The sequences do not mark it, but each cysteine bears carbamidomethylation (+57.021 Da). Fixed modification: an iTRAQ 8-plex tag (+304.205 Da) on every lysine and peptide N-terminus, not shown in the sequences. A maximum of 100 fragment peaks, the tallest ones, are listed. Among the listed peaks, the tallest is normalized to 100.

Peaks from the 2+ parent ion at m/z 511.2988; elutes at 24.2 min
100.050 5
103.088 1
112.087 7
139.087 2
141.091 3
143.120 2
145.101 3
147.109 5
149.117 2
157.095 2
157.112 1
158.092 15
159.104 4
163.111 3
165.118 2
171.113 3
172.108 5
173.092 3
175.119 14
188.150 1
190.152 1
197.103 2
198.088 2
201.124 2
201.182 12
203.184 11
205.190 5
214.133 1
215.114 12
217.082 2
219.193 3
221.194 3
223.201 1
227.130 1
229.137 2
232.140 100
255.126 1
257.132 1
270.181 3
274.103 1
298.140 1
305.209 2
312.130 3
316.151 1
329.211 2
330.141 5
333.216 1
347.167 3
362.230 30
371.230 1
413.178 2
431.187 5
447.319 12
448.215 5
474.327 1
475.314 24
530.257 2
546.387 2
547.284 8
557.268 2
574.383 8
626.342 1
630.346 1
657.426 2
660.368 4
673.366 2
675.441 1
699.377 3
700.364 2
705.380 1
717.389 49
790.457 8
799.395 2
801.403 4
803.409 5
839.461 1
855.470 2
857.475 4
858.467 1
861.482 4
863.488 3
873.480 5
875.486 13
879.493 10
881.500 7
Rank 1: GIVTDGR
Confidence: very high
Mods: only the fixed ones | Formula: C36[13C]7H76N13[15N]O14 | Calculated mass: 1020.5871 Da | Mass error: -3.9 ppm | Share of listed intensity explained: 55% | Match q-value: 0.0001 | Neutral mass: 1020.583 Da | Residues whose order the peaks leave open: none
Peak labels:
  112.09 immonium R-NH3
  158.09 y1-NH3
  175.12 y1
  201.12 internal VT
  215.11 y2-NH3
  217.08 internal TD
  232.14 y2
  274.10 internal TDG
  298.14 internal VTD-H2O
  316.15 internal VTD
  330.14 y3-NH3
  347.17 y3
  362.23 b1
  431.19 y4-NH3
  447.32 a2
  448.22 y4
  475.31 b2
  530.26 y5-NH3
  546.39 a3
  547.28 y5
  574.38 b3
  657.43 b4-H2O
  660.37 y6
  675.44 b4
  790.46 b5

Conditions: Sample origin: Capra hircus. Digestion was done with trypsin. Instrument for these spectra: Q Exactive HF.